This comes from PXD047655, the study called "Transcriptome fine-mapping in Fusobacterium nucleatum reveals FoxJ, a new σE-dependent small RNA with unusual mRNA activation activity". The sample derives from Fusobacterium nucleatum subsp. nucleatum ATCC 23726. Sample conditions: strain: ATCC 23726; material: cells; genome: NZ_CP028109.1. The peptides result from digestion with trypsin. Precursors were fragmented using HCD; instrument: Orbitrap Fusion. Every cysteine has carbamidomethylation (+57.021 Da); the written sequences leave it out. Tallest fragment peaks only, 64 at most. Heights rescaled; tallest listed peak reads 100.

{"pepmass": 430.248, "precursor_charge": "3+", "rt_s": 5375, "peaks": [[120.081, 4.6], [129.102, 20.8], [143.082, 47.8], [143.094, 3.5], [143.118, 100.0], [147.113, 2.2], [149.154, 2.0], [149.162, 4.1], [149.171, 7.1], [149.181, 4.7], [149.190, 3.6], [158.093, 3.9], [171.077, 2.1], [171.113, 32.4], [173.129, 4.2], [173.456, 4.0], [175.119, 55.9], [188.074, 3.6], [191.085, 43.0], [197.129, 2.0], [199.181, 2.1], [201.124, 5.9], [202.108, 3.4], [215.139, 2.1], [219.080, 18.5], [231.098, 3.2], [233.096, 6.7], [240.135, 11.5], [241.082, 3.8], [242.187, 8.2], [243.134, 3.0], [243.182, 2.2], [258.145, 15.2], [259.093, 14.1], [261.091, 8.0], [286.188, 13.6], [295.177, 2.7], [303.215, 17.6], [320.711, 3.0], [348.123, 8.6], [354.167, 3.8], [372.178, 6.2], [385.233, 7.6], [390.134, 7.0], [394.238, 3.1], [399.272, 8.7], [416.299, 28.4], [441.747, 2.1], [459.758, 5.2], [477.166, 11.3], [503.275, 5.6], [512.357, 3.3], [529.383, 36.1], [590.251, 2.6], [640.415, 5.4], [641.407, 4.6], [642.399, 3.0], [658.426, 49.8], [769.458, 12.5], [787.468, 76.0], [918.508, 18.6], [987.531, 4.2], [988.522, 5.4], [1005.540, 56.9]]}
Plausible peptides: {"IGISMEEILKR": "confident"}
Modified residues: none; Bonds covered: 9 of 10; Source protein: UDP-N-acetylmuramoyl-L-alanyl-D-glutamate--2,6-diaminopimelate ligase (murE, Q8R635); Residues the ladder does not order: I1-G2
Ion assignments:
a2: 143.118
y6: 787.468
y8: 1005.540
y1: 175.119
y5: 658.426
int(SM-CO): 191.085
y4: 529.383
b2: 171.113
y3: 416.299
y7: 918.508
int(SM): 219.080
y2: 303.215
int(GIS): 258.145
int(EE): 259.093
y2-NH3: 286.188
y6-H2O: 769.458
int(GIS-H2O): 240.135
int(SMEE): 477.166
y3-NH3: 399.272
int(SME): 348.123
int(LK): 242.187
int(ME): 261.091
y6-H2O(2+): 385.233
int(MEE): 390.134
int(ME-CO): 233.096
int(EEI): 372.178
int(IS): 201.124
y8(2+): 503.275
y5-H2O: 640.415
y8-NH3: 988.522
y7(2+): 459.758
int(IS-CO): 173.129
y8-H2O: 987.531
y1-NH3: 158.093
int(EE-H2O): 241.082
int(EEI-H2O): 354.167
y4-NH3: 512.357
int(EE-CO): 231.098
y6(2+): 394.238
y5-H2O(2+): 320.711
int(EI): 243.134
int(EI-CO): 215.139